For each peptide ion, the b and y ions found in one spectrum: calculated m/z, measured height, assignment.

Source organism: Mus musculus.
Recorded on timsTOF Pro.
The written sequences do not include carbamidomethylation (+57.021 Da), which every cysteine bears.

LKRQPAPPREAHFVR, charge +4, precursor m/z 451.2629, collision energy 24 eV
312.203:21.90 [b5++],
315.180:24.17 [y5++],
398.287:11.36 [b3+],
421.256:25.42 [y3+],
506.278:16.94 [y8++],
526.346:16.32 [b4+],
554.804:100.00 [y9++],
558.315:7.03 [y4+],
587.346:16.74 [b10++],
590.323:24.17 [y10++],
622.865:13.64 [b11++],
629.352:17.77 [y5+],
638.849:13.64 [y11++],
691.394:13.84 [b12++],
694.436:18.18 [b6+],
758.394:4.34 [y6+]

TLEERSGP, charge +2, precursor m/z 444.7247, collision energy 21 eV
344.182:23.80 [b3+],
416.225:31.59 [y4+],
545.268:29.44 [y5+],
629.325:24.67 [b5+],
674.310:100.00 [y6+],
716.357:21.22 [b6+],
773.379:26.83 [b7+],
787.394:18.62 [y7+]

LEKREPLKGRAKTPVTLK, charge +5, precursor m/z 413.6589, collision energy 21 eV
361.245:64.01 [y3+],
371.229:64.99 [b3+],
433.758:89.99 [b7++],
460.313:62.99 [y4+],
535.838:56.98 [y10++],
557.366:18.99 [y5+],
599.885:68.99 [y11++],
656.427:54.98 [y12++],
658.413:46.00 [y6+],
703.933:100.00 [b12++],
866.509:43.99 [b7+]

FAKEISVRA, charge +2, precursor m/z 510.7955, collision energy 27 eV
347.208:42.33 [b3+],
432.257:29.20 [y4+],
476.250:47.44 [b4+],
545.341:74.46 [y5+],
674.383:68.60 [y6+],
802.478:100.00 [y7+]

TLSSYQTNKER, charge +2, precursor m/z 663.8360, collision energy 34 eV
302.171:81.74 [b3+],
304.162:54.83 [y2+],
389.203:41.94 [b4+],
432.257:74.17 [y3+],
546.299:100.00 [y4+],
552.266:36.55 [b5+],
647.347:51.61 [y5+],
680.325:79.59 [b6+],
775.406:62.35 [y6+],
938.469:66.65 [y7+],
1025.501:51.61 [y8+]

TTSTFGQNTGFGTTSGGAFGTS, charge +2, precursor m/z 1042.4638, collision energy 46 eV
411.187:72.61 [y4+],
482.225:34.25 [y5+],
538.251:39.72 [b5+],
539.246:34.25 [y6+],
596.267:72.61 [y7+],
683.299:84.91 [y8+],
723.331:78.08 [b7+],
784.347:12.33 [y9+],
837.374:100.00 [b8+],
938.421:71.24 [b9+],
942.416:57.52 [y11+],
995.443:24.66 [b10+],
1089.485:57.52 [y12+]

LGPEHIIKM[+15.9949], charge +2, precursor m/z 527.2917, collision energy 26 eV
520.316:78.22 [y4+],
534.267:74.37 [b5+],
647.351:80.76 [b6+],
657.375:48.71 [y5+],
760.435:100.00 [b7+],
888.530:60.25 [b8+]

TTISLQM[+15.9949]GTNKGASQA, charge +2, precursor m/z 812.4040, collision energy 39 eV
305.146:44.04 [y3+],
316.187:35.79 [b3+],
403.219:64.21 [b4+],
433.204:73.39 [y5+],
516.303:44.95 [b5+],
561.299:50.44 [y6+],
644.361:27.51 [b6+],
675.342:63.28 [y7+],
776.390:10.09 [y8+],
791.397:60.55 [b7+],
833.411:100.00 [y9+],
848.418:49.54 [b8+],
949.466:44.04 [b9+],
980.447:72.46 [y10+],
1063.509:41.28 [b10+]

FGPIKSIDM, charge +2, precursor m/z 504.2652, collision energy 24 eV
415.234:57.96 [b4+],
543.329:12.50 [b5+],
593.296:81.84 [y5+],
630.361:54.54 [b6+],
706.380:86.38 [y6+],
743.445:45.46 [b7+],
803.433:77.29 [y7+],
858.472:80.66 [b8+],
860.455:100.00 [y8+]

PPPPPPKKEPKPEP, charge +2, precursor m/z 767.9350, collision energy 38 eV
342.166:100.00 [y3+],
567.314:86.87 [y5+],
711.419:81.98 [b7+],
824.451:78.71 [y7+],
839.514:42.63 [b8+],
968.556:60.64 [b9+],
1049.599:52.44 [y9+]

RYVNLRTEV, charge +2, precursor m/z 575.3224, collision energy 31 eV
419.240:68.02 [b3+],
504.278:45.34 [y4+],
533.283:41.33 [b4+],
646.367:73.34 [b5+],
731.405:100.00 [y6+],
830.473:60.01 [y7+],
993.536:65.33 [y8+]

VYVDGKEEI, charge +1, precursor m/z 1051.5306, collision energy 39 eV
477.234:48.32 [b4+],
518.282:26.98 [y4+],
575.304:100.00 [y5+],
662.351:22.47 [b6+],
690.330:59.57 [y6+],
789.399:75.29 [y7+],
791.393:24.72 [b7+],
920.436:26.98 [b8+]

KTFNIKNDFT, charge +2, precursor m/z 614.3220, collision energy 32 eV
377.218:18.18 [b3+],
382.161:34.45 [y3+],
491.261:49.76 [b4+],
496.204:39.23 [y4+],
604.345:100.00 [b5+],
624.299:61.72 [y5+],
732.440:53.12 [b6+],
737.383:45.92 [y6+],
846.483:32.54 [b7+],
851.426:36.84 [y7+],
961.510:14.83 [b8+],
998.494:41.14 [y8+],
1099.542:23.45 [y9+]